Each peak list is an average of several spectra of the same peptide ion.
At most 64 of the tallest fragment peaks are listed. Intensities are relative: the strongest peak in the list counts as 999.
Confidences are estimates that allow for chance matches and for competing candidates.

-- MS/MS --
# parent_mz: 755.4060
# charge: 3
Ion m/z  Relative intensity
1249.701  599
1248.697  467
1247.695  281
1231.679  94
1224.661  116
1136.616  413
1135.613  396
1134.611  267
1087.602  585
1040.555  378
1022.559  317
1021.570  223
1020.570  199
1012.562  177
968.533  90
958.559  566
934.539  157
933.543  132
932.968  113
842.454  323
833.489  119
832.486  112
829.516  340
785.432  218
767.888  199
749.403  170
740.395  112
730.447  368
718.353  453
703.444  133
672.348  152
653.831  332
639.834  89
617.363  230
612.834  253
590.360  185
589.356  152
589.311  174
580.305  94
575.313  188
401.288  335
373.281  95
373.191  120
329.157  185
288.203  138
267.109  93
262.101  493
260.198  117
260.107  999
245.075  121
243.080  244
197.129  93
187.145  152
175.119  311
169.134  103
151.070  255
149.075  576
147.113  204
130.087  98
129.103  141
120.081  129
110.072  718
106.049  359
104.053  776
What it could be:
  GDRPFVLGPTHEEVITDLIR (99%)
Mods: none
Monoisotopic mass: 2263.1961 Da
Order not shown by the fragments: G1-R3, P4-V6, P9-T10, T16-D17
Ion assignments: 110.07 [imm(H)], 120.08 [imm(F)], 175.12 [y1], 267.11 [internal HE], 288.20 [y2], 329.16 [b3], 401.29 [y3], 580.31 [b11-H2O 2+], 589.31 [b11 2+], 612.83 [y10 2+], 617.36 [y5], 653.83 [b12 2+], 672.35 [b6], 718.35 [b13 2+], 730.45 [y6], 740.40 [y13 2+], 749.40 [prec-H2O 3+], 767.89 [b14 2+], 785.43 [b7], 829.52 [y7], 842.45 [b8], 958.56 [y8], 968.53 [y17 2+], 1012.56 [a10], 1040.56 [b10], 1087.60 [y9], 1224.66 [y10]

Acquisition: The analysed material came from Escherichia coli. MS2 fragmentation method: HCD.